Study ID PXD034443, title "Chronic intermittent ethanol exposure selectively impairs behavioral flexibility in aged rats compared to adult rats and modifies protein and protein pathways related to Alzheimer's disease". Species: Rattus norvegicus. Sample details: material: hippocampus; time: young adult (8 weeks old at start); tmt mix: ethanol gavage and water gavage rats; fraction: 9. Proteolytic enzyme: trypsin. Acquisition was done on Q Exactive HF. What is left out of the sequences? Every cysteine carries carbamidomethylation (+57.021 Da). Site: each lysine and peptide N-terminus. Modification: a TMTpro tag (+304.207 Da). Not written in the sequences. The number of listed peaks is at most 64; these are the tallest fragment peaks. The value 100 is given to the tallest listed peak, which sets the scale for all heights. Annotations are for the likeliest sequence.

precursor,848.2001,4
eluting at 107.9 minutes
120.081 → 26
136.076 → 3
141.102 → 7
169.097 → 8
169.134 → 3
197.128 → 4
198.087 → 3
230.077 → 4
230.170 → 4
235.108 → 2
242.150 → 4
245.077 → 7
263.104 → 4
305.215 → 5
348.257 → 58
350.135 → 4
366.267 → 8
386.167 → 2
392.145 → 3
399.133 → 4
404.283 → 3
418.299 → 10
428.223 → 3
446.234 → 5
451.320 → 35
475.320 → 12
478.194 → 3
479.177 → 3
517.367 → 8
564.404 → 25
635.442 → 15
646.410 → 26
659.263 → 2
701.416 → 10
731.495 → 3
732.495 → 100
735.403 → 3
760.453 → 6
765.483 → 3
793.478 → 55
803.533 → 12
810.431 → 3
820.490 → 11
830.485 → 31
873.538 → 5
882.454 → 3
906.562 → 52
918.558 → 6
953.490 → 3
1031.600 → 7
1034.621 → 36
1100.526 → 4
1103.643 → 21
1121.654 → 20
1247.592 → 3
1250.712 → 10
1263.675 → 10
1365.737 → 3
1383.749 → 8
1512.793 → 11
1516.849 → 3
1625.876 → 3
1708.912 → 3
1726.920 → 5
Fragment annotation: immonium F = 120.081 | internal AP-CO = 141.102 | internal AP = 169.097 | internal ND = 230.077 | internal SF = 235.108 | internal LQ = 242.150 | internal DE = 245.077 | internal FD = 263.104 | cleaved tag = 305.215 | internal SFD = 350.135 | internal DGVN = 386.167 | internal FDE = 392.145 | b1+ = 418.299 | y1+ = 451.320 | internal QSFD = 478.194 | internal SFDE = 479.177 | b2+ = 517.367 | y2+ = 564.404 | y3+ = 635.442 | b3+ = 646.410 | y4+ = 732.495 | a4+ = 765.483 | b4+ = 793.478 | y5+ = 803.533 | b5+ = 906.562 | y6+ = 918.558 | b6+ = 1034.621 | b7-H2O+ = 1103.643 | b7+ = 1121.654 | b8-H2O+ = 1250.712 | b9-H2O+ = 1365.737 | b9+ = 1383.749 | b10+ = 1512.793 | b11+ = 1625.876 | b12-H2O+ = 1708.912 | b12+ = 1726.920
Top hit: IVEFLQSFDEITAMTGDGVNDAPALK
Estimated confidence: secure
Modified residues: only the fixed ones | Mass error: -0.3 ppm | Explained intensity: 72% | Measured neutral mass: 3388.771 Da | Order not shown by the fragments: F8-D9, A13-N20